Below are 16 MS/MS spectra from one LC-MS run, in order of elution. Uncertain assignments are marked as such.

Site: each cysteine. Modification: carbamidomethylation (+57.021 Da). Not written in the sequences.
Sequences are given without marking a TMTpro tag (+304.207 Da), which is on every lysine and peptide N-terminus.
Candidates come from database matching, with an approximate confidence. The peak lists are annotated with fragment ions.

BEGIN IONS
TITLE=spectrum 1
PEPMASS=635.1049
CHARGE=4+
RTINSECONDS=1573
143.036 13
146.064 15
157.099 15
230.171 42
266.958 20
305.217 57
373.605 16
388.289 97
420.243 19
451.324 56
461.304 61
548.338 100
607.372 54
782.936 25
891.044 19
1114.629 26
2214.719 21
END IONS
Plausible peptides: no confident match

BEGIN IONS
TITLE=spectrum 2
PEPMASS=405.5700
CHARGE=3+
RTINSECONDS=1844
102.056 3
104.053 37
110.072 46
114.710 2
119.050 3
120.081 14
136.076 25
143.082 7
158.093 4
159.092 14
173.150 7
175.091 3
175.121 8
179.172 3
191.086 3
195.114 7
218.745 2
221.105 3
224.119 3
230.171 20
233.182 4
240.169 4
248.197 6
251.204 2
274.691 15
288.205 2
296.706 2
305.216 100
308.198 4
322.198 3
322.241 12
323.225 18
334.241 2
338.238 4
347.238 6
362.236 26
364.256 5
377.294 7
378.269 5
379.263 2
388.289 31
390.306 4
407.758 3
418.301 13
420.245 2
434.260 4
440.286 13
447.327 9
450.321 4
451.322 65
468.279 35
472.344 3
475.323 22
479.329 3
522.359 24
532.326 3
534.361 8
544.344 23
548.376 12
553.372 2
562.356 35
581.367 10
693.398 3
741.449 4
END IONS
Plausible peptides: none found

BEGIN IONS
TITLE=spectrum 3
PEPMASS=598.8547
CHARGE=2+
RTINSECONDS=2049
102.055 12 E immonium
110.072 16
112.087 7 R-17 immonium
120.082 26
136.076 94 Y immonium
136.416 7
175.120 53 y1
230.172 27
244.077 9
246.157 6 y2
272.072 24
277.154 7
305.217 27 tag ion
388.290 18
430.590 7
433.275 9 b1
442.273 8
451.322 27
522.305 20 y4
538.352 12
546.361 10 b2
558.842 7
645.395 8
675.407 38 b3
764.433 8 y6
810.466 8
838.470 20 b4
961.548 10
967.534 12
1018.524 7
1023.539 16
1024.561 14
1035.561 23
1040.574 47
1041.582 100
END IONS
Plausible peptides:
#1 QLEYLAR, 0.85
#2 none of these, 0.15
Molecular formula: C48[13C]7H90N12[15N]2O15
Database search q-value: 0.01

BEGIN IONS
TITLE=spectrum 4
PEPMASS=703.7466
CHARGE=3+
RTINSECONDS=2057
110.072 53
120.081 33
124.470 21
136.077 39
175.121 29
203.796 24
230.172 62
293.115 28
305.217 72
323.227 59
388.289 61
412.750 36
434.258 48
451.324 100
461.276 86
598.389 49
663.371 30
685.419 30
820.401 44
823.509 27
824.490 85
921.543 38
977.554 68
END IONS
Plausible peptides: no reliable match

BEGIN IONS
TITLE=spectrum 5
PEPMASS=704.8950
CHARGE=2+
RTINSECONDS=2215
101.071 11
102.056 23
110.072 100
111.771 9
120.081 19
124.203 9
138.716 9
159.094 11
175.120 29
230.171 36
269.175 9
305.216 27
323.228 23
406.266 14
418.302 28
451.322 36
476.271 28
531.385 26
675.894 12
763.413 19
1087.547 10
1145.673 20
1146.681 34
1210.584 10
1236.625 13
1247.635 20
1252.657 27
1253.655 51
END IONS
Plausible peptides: unidentified

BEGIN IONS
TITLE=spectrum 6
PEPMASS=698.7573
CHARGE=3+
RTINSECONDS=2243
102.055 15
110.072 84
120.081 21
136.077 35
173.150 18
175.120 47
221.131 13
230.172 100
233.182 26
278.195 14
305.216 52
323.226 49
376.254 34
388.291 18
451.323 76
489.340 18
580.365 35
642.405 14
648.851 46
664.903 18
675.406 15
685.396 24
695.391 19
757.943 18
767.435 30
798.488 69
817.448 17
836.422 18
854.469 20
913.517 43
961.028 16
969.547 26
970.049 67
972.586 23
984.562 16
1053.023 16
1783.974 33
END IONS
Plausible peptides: not identified

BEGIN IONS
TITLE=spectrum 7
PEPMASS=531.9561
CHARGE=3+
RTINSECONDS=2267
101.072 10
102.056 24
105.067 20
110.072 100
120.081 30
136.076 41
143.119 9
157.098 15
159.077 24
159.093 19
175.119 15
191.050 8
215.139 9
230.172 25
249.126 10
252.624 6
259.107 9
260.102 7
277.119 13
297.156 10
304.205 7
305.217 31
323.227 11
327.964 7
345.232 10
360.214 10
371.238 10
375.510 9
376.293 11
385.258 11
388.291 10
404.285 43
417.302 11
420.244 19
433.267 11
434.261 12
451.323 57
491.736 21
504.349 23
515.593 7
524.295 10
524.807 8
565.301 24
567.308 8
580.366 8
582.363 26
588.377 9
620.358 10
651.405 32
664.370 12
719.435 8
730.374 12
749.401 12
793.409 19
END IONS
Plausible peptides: unidentified

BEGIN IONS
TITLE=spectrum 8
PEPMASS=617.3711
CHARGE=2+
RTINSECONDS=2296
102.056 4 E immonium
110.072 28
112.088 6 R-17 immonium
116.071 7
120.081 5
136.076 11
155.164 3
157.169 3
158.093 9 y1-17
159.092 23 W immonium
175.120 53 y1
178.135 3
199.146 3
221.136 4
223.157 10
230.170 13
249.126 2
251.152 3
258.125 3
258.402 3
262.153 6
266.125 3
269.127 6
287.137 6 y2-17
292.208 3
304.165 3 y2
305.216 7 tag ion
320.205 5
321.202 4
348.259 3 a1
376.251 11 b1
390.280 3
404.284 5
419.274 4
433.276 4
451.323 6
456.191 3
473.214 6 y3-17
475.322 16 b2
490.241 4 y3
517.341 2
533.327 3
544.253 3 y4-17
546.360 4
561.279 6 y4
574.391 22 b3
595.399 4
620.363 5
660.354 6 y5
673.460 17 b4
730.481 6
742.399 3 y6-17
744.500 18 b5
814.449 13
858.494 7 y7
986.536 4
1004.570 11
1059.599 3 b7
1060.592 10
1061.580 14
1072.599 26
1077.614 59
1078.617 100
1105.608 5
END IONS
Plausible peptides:
#1 AVVVAWER, 0.95
Molecular formula: C51[13C]7H93N13[15N]2O14
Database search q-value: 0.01

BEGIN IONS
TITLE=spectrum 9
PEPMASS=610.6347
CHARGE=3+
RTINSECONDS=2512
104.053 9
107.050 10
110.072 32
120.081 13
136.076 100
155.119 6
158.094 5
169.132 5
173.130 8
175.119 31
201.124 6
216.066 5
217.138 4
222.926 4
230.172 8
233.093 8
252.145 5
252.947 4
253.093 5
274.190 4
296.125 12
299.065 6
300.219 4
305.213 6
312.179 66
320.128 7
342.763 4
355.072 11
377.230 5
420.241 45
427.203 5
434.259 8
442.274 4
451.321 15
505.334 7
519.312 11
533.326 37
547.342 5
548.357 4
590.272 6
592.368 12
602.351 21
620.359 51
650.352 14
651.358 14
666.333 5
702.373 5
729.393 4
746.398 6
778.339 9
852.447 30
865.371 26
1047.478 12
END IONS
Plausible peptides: no peptide assigned

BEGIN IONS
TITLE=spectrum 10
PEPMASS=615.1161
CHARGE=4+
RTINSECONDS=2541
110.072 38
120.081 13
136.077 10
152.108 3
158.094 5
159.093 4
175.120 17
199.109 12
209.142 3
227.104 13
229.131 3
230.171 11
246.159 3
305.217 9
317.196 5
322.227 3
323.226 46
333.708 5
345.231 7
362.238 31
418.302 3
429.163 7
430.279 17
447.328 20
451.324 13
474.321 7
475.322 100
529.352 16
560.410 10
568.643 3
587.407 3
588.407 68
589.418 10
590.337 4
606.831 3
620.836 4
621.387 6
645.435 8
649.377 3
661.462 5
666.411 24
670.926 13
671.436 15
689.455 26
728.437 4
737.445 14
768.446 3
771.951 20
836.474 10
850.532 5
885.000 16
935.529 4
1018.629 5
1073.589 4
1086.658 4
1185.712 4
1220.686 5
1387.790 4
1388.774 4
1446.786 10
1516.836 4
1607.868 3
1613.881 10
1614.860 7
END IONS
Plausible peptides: unassigned

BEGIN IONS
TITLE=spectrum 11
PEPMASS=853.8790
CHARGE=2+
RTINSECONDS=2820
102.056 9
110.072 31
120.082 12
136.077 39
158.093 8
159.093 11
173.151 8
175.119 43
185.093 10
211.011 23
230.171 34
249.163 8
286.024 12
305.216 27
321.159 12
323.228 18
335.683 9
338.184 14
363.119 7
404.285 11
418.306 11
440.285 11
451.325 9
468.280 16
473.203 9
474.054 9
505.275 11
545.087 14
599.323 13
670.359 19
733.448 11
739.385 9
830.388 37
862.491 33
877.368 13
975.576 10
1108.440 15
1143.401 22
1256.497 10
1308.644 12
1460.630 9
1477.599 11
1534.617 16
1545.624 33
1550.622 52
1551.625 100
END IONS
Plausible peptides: no peptide assigned

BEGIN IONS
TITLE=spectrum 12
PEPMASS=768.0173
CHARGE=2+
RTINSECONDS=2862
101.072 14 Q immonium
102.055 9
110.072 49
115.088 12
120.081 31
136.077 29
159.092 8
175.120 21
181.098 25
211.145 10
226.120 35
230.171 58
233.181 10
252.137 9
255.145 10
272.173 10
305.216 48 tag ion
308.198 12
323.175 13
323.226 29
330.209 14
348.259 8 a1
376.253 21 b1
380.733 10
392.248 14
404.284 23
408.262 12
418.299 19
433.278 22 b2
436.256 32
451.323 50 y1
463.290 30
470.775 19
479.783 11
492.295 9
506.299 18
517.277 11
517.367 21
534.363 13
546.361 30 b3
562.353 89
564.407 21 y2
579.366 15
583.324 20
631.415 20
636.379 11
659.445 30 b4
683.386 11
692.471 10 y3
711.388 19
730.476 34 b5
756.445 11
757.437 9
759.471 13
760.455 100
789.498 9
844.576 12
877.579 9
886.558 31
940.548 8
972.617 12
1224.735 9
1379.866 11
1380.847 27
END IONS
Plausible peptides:
#1 AGILAIQLK, 0.95
Molecular formula: C59[13C]14H129N13[15N]4O17
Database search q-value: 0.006

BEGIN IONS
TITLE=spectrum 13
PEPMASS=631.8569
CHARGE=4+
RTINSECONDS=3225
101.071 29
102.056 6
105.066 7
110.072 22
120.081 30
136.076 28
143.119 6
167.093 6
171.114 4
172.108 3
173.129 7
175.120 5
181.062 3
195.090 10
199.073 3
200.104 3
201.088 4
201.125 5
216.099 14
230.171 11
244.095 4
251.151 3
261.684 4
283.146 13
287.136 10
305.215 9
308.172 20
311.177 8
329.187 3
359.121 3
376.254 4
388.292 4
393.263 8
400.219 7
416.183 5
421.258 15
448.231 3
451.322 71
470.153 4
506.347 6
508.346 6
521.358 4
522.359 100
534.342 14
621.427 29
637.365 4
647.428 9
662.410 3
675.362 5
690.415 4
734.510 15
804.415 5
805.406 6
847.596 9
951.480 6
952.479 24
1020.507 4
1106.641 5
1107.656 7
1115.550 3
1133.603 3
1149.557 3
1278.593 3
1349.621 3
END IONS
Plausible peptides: no confident match

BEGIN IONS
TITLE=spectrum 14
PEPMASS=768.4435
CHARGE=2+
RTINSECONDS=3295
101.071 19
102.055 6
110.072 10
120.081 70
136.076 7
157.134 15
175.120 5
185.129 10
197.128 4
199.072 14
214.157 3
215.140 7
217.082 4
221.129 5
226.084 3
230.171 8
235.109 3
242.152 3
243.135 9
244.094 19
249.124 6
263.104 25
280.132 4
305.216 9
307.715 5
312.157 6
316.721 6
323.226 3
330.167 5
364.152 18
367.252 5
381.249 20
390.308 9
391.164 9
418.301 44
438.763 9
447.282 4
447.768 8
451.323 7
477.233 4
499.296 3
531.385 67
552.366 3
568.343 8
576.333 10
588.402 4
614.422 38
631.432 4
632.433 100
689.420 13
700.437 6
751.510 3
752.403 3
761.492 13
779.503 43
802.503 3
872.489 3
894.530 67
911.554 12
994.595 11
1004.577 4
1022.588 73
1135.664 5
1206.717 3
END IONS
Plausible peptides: unknown

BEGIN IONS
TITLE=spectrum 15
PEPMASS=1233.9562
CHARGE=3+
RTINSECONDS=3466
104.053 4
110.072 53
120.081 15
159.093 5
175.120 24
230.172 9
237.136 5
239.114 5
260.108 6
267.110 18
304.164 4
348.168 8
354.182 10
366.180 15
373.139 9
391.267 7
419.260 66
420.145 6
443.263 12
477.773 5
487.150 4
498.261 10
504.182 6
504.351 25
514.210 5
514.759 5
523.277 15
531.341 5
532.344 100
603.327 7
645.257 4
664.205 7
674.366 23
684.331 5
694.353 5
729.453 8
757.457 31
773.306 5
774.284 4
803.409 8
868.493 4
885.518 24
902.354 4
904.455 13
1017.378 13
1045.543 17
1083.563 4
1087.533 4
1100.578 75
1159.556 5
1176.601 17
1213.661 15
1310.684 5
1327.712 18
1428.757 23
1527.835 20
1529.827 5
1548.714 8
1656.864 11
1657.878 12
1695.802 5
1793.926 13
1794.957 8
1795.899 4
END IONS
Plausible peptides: unassigned

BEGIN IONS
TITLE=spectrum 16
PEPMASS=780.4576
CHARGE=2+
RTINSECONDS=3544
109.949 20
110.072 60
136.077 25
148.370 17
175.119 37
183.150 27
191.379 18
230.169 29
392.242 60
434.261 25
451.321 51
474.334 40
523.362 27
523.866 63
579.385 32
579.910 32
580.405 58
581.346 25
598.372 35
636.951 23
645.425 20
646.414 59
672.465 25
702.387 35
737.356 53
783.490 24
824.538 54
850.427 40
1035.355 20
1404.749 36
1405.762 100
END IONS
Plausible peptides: none found

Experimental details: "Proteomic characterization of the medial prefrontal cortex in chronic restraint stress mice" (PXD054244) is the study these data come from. Sample: Mus musculus. Experimental condition: material: medial prefrontal cortex. Protein cleavage by trypsin. The mass spectrometer used for acquisition was Orbitrap Fusion Lumos.